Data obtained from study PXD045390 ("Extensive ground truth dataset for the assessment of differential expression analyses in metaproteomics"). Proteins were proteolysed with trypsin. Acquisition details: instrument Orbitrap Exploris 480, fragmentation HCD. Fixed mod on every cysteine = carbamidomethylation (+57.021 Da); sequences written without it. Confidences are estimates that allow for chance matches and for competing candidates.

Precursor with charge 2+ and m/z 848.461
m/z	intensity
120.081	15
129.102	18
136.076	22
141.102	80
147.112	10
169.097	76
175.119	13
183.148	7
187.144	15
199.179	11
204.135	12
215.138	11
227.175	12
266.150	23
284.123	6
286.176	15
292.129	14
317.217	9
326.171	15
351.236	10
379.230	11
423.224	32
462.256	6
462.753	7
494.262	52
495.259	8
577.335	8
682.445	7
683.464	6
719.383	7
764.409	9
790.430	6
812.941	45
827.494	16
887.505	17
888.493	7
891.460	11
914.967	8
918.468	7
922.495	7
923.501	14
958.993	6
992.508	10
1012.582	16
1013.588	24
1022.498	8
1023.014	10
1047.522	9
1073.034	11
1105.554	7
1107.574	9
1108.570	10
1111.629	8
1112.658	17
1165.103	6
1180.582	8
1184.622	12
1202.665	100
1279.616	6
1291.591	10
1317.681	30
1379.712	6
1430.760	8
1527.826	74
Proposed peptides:
* APPIDPLTTATVSDLGK [99%]
Calculated mass: 1694.9091 Da
Explained intensity: 62%
Cleavages seen: 11 of 16
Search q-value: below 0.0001
Order taken from the database: P6-L7, T11-D14
Interpreted peaks:
120.081	15	none
129.102	18	y1-H2O
136.076	22	none
141.102	80	a2
147.112	10	y1
169.097	76	b2
175.119	13	none
183.148	7	none
187.144	15	internal LT-CO
199.179	11	none
204.135	12	y2
215.138	11	internal LT
227.175	12	none
266.150	23	b3
284.123	6	none
286.176	15	none
292.129	14	none
317.217	9	y3
326.171	15	internal PID
351.236	10	a4
379.230	11	b4
423.224	32	internal PPID
462.256	6	none
462.753	7	none
494.262	52	b5
495.259	8	none
577.335	8	none
682.445	7	none
683.464	6	none
719.383	7	y7
764.409	9	y15++
790.430	6	y8
812.941	45	y16++
827.494	16	none
887.505	17	none
888.493	7	b9-H2O
891.460	11	none
914.967	8	none
918.468	7	none
922.495	7	none
923.501	14	none
958.993	6	none
992.508	10	y10
1012.582	16	none
1013.588	24	none
1022.498	8	none
1023.014	10	none
1047.522	9	none
1073.034	11	none
1105.554	7	none
1107.574	9	none
1108.570	10	none
1111.629	8	none
1112.658	17	none
1165.103	6	none
1180.582	8	none
1184.622	12	none
1202.665	100	y12
1279.616	6	none
1291.591	10	none
1317.681	30	y13
1379.712	6	b14
1430.760	8	y14
1527.826	74	y15